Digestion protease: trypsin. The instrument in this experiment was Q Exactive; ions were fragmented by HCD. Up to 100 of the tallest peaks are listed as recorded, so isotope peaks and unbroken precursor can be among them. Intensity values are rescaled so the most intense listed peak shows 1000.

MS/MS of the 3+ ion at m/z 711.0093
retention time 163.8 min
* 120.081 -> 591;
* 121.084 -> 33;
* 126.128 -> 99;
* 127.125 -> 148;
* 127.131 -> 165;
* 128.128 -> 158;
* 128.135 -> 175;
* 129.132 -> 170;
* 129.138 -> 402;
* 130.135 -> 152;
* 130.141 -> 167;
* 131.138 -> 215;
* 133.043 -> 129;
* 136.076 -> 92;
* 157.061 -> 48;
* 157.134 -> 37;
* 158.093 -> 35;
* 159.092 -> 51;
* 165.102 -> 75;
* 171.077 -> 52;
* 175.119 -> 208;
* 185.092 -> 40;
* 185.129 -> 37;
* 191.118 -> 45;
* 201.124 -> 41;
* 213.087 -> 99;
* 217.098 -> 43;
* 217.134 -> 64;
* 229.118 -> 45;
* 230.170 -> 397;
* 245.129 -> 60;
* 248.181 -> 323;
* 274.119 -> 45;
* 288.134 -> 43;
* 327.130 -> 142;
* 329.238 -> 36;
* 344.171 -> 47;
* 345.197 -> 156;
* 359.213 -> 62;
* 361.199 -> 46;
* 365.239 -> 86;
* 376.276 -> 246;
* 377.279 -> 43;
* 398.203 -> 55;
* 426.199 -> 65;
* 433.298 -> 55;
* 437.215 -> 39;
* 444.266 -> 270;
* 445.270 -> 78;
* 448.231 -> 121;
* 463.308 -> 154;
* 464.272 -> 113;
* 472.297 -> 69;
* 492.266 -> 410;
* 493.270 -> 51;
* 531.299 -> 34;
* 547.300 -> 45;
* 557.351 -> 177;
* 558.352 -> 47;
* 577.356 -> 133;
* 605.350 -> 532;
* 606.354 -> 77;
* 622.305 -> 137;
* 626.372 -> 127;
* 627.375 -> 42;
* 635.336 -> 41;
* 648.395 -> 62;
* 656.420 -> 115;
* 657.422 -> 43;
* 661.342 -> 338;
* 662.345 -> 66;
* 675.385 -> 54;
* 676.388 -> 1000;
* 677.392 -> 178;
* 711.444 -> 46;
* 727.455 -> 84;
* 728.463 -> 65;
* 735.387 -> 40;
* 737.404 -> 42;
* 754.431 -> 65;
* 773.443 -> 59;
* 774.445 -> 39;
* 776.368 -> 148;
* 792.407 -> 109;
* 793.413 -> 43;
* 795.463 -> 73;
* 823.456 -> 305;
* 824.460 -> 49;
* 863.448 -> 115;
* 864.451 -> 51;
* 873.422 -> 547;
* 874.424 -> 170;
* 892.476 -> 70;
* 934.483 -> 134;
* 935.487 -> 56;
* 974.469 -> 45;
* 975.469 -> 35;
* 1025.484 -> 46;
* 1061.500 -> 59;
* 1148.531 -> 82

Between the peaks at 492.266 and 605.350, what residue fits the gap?
The separation is 113.084, consistent with leucine or isoleucine (L/I) at residue mass 113.084.

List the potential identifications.
[TMT6plex]-DFIAFC[Carbamidomethyl]SSTPDNVSWR (confidence 99%)

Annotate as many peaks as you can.
175.119 = y1+ +R, 361.199 = y2+ +W, 448.231 = y3+ +S, 547.300 = y4+ +V, 661.342 = y5+ +N, 776.368 = y6+ +D, 873.422 = y7+ +P, 437.215 = y7++, 974.469 = y8+ +T, 1061.500 = y9+ +S, 1148.531 = y10+ +S, 345.197 = b1+ +[TMT6plex]-D, 492.266 = b2+ +F, 605.350 = b3+ +I, 676.388 = b4+ +A, 823.456 = b5+ +F, 158.093 = y1-NH3+, 344.171 = y2-NH3+, 464.272 = a2+, 577.356 = a3+, 648.395 = a4+, 795.463 = a5+, 157.134 = internal-IA-CO, 185.092 = internal-PD-CO, 185.129 = internal-IA, 213.087 = internal-PD, 274.119 = internal-SW, 327.130 = internal-PDN, 426.199 = internal-PDNV, 120.081 = immonium F, 133.043 = immonium C(cam), 159.092 = immonium W, 230.170 = whole tag, 126.128 = tag reporter, 127.125 = tag reporter, 127.131 = tag reporter, 128.128 = tag reporter, 128.135 = tag reporter, 129.132 = tag reporter, 129.138 = tag reporter, 130.135 = tag reporter, 130.141 = tag reporter, 131.138 = tag reporter, 121.084 = immonium F M+1, 493.270 = b2+ M+1, 606.354 = b3+ M+1, 662.345 = y5+ M+1, 677.392 = b4+ M+1, 824.460 = b5+ M+1, 874.424 = y7+ M+1, 975.469 = y8+ M+1

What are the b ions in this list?
b1, b2, b3, b4 and b5.

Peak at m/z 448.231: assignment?
Assignment for m/z 448.231: y3+, i.e. the last 3 residues (SWR), charge 1+.

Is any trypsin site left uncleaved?
No.

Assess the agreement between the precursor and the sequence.
Calculated m/z: 711.0087; error: +0.8 ppm.